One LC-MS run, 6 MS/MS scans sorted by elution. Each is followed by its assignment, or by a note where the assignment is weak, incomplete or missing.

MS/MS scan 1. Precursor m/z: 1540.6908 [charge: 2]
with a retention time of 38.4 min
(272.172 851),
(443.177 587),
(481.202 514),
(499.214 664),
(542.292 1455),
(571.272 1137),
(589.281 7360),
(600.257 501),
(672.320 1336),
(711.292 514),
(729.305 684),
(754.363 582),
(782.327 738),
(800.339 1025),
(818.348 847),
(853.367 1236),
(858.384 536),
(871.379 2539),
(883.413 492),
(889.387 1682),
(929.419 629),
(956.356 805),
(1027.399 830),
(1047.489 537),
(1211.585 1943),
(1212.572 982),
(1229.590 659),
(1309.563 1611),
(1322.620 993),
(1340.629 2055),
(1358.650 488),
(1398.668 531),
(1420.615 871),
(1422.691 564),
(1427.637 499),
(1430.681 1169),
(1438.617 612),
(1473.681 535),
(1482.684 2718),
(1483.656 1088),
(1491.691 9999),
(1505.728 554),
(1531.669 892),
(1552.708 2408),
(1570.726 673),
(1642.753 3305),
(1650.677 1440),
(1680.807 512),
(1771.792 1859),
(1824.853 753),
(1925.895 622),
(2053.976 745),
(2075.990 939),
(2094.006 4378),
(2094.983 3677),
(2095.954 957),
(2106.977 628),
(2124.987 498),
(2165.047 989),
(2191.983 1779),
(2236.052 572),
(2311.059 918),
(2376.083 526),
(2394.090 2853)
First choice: GEGTTATEAAPATGSKPDEPGKAGET[Phospho]PSEEK
P(correct): 90%
Lower-ranked matches: -
Calculated mass: 3079.3507 Da | Error: +5.3 ppm | Protein: Neuromodulin (EGK_11312, G7MKD0) | Organism: Macaca mulatta | Neutral mass: 3079.367 Da
Fragment matches: internal PSEE at 443.177, b_6-H2O at 499.214, internal PATGSK at 542.292, y_5-H2O at 571.272, y_5 at 589.281, b_7-H2O at 600.257, y_6-H3PO4 at 672.320, b_8-H2O at 729.305, b_9-H2O at 800.339, b_9 at 818.348, y_8-H3PO4 at 858.384, b_10-H2O at 871.379, b_10 at 889.387, y_9-H3PO4 at 929.419, y_8 at 956.356, y_9 at 1027.399, y_21-H3PO4(2+) at 1047.489, y_12-H3PO4 at 1211.585, y_12 at 1309.563, y_13-H3PO4 at 1340.629, y_29-H3PO4(2+) at 1398.668, y_13-H2O at 1420.615, b_16 at 1430.681, y_13 at 1438.617, parent-H3PO4(2+) at 1491.691, parent-H2O(2+) at 1531.669, y_15-H3PO4 at 1552.708, b_18 at 1642.753, y_15 at 1650.677, y_16-H3PO4 at 1680.807, b_19 at 1771.792, y_18-H3PO4 at 1824.853, b_21 at 1925.895, b_22 at 2053.976, y_21-H3PO4 at 2094.006, b_23-H2O at 2106.977, b_23 at 2124.987, y_22-H3PO4 at 2165.047, y_21 at 2191.983, y_23-H3PO4 at 2236.052, b_25 at 2311.059, b_26-H3PO4 at 2394.090

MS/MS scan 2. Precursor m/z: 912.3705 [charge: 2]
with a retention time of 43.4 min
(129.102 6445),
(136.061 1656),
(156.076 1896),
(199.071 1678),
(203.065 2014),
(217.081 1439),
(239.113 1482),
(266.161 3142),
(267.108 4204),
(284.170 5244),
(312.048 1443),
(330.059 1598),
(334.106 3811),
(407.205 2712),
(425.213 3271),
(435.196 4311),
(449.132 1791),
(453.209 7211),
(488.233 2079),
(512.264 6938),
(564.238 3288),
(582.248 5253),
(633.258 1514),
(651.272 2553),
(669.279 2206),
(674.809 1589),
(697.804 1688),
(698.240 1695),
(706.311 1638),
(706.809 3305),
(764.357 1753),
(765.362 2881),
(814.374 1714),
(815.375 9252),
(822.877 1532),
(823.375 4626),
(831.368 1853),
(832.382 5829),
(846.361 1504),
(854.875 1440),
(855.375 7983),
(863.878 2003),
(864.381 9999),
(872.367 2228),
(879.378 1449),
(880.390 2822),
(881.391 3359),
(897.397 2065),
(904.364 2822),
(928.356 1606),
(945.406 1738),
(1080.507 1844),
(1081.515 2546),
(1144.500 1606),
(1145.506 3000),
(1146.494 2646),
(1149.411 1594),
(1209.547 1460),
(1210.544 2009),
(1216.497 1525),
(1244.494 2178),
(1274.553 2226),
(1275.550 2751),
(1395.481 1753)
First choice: ESVHESIDTM[Oxidation]S[Phospho]PMHK
P(correct): 98%
Lower-ranked matches: -
Calculated mass: 1822.7267 Da | Error: -0.1 ppm | Neutral mass: 1822.726 Da
Fragment matches: y_1-H2O at 129.102, b_2-H2O at 199.071, b_2 at 217.081, y_2-H2O at 266.161, y_2 at 284.170, a_4 at 425.213, b_4-H2O at 435.196, b_4 at 453.209, y_4 at 512.264, b_5-H2O at 564.238, b_5 at 582.248, b_6-H2O at 651.272, b_6 at 669.279, b_7-H2O at 764.357, b_8-H2O at 879.378, b_8 at 897.397, y_10-H3PO4 at 1144.500

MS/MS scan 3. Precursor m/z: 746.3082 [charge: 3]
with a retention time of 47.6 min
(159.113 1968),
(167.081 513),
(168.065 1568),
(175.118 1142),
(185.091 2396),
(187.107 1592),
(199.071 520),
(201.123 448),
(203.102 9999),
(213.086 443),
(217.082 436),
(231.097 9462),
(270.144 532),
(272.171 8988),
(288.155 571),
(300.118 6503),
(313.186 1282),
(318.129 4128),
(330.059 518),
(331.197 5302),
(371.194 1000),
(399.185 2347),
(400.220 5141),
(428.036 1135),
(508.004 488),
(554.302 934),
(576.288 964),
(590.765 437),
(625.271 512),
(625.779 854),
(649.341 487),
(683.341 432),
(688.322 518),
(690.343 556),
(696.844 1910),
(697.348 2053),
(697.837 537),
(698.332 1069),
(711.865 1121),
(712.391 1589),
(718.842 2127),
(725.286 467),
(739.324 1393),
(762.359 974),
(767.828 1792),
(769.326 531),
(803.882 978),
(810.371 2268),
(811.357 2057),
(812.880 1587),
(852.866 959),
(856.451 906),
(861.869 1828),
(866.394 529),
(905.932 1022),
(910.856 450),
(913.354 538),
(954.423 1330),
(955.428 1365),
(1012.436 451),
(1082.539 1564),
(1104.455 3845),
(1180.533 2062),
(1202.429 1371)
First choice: TESVTSGPMS[Phospho]PEGSPSKS[Phospho]PSK
P(correct): 90%
Lower-ranked matches: TESVTSGPMS[Phospho]PEGSPSKSPS[Phospho]K (prob. 5%)
Calculated mass: 2235.9008 Da | Error: +0.9 ppm | Protein: Adducin 2 (ADD2, F7CGX1) | Organism: Macaca mulatta | Neutral mass: 2235.903 Da
Fragment matches (first sequence): internal SV-CO at 159.113, internal SP-H2O at 167.081, internal SP at 185.091, internal SV at 187.107, internal ES-H2O at 199.071, internal VT at 201.123, a_2 at 203.102, b_2-H2O at 213.086, internal ES at 217.082, b_2 at 231.097, internal SVT-H2O at 270.144, internal SVT at 288.155, b_3-H2O at 300.118, y_3-H2O at 313.186, b_3 at 318.129, y_3 at 331.197, b_4-H2O at 399.185, y_4-H3PO4 at 400.220, y_11(2+) at 590.765, y_12-H3PO4(2+) at 625.271, y_7-H3PO4 at 712.391, y_14-H3PO4(2+) at 739.324, y_15-H3PO4(2+) at 767.828, y_7 at 810.371, y_16-H3PO4(2+) at 811.357, y_9-H3PO4 at 856.451, y_17-H3PO4(2+) at 861.869, y_17(2+) at 910.856, y_9 at 954.423, y_9 M+1 at 955.428, y_11-H3PO4 at 1082.539, y_11 at 1180.533

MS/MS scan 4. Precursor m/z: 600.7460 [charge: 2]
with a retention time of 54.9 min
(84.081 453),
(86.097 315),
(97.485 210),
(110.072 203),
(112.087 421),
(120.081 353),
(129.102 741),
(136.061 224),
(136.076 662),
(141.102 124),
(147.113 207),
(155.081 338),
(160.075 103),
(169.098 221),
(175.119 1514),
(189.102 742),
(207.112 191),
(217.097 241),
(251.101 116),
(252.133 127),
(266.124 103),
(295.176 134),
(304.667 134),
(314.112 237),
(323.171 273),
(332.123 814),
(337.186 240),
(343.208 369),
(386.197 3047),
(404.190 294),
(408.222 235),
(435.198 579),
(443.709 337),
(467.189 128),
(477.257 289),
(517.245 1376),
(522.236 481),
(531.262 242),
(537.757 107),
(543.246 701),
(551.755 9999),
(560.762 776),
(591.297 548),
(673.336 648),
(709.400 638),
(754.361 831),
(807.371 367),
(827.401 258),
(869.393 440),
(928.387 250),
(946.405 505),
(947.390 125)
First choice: S[Phospho]FDYNYRR
P(correct): 99%
Lower-ranked matches: -
Calculated mass: 1199.4761 Da | Error: +1.1 ppm | Neutral mass: 1199.477 Da
Fragment matches: imm R-NH3 at 112.087, imm F at 120.081, imm Y at 136.076, y_1 at 175.119, b_2-H3PO4 at 217.097, y_4(2+) at 304.667, b_3-H3PO4 at 332.123, y_5(2+) at 386.197, y_6-NH3(2+) at 435.198, y_6(2+) at 443.709, y_3-NH3 at 477.257, y_7(2+) at 517.245, parent-H3PO4(2+) at 551.755, y_4-NH3 at 591.297, y_5-NH3 at 754.361, y_6-NH3 at 869.393, b_7-H3PO4 at 928.387

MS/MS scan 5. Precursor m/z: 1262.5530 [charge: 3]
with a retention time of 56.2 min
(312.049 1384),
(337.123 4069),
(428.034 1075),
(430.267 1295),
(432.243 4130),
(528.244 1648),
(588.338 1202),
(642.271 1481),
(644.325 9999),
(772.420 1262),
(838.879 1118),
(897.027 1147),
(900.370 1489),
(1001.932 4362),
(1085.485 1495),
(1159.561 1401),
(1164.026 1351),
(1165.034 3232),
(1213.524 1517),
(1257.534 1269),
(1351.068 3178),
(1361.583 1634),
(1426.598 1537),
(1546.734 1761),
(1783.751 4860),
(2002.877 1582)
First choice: NEGNLENEGKPEDEVEPDDEGKSDEEEKPDVEGK
P(correct): 90%
Lower-ranked matches: -
Calculated mass: 3784.6195 Da | Error: +4.7 ppm | Neutral mass: 3784.637 Da
Fragment matches: y_4 at 432.243, b_5 at 528.244, internal PDDEGK at 642.271, y_6 at 644.325, y_7 at 772.420, b_8 at 900.370, y_18(2+) at 1001.932, b_10 at 1085.485, y_10 at 1159.561, y_11-NH3 at 1257.534, y_24(2+) at 1351.068, y_12 at 1361.583, b_13 at 1426.598, y_14 at 1546.734, b_16 at 1783.751, y_18 at 2002.877

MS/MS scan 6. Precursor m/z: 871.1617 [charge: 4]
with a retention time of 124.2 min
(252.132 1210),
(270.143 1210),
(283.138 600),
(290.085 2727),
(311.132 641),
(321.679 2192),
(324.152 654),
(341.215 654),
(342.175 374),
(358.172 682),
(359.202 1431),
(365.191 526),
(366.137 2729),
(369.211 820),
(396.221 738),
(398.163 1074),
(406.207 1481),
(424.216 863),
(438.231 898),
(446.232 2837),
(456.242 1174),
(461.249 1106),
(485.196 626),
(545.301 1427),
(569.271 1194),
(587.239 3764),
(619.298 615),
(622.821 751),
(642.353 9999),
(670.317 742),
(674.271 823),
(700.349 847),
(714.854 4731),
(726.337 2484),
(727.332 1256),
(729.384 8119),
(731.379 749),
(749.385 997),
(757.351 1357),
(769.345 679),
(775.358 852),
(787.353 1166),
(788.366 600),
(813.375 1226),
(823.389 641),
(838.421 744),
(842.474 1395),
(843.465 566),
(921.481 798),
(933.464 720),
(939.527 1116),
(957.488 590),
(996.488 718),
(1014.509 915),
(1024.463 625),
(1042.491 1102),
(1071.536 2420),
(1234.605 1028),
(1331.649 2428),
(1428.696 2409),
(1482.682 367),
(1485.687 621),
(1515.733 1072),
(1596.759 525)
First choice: SS[Phospho]PGLYTSPGQDSLQPTAVSPPYGGDISPVSPSR
P(correct): 35%
Lower-ranked matches: SSPGLYTS[Phospho]PGQDSLQPTAVSPPYGGDISPVSPSR (prob. 30%); S[Phospho]SPGLYTSPGQDSLQPTAVSPPYGGDISPVSPSR (prob. 10%)
Neutral mass: 3480.618 Da
Fragment matches (first sequence): internal PTA-H2O at 252.132, internal PTA at 270.143, internal PGQ at 283.138, b_4-H3PO4 at 311.132, y_6(2+) at 321.679, y_3-NH3 at 342.175, internal PPY at 358.172, y_3 at 359.202, internal PTAV at 369.211, internal PGQD at 398.163, b_5-H3PO4 at 424.216, y_4 at 446.232, internal PTAVS at 456.242, internal PGQDS at 485.196, y_5 at 545.301, internal PPYGGD at 587.239, y_6 at 642.353, y_14(2+) at 714.854, y_7 at 729.384, b_8-H3PO4 at 775.358, y_8 at 842.474, y_19-H2O(2+) at 933.464, y_9 at 957.488, y_10 at 1014.509, y_11 at 1071.536, y_12 at 1234.605, y_13 at 1331.649, y_14 at 1428.696, y_15 at 1515.733

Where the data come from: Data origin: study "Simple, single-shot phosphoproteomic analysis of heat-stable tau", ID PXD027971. Species listed for the study: Macaca mulatta and Rattus norvegicus. The digest was prepared with trypsin. Measurements were performed with Q Exactive as the instrument.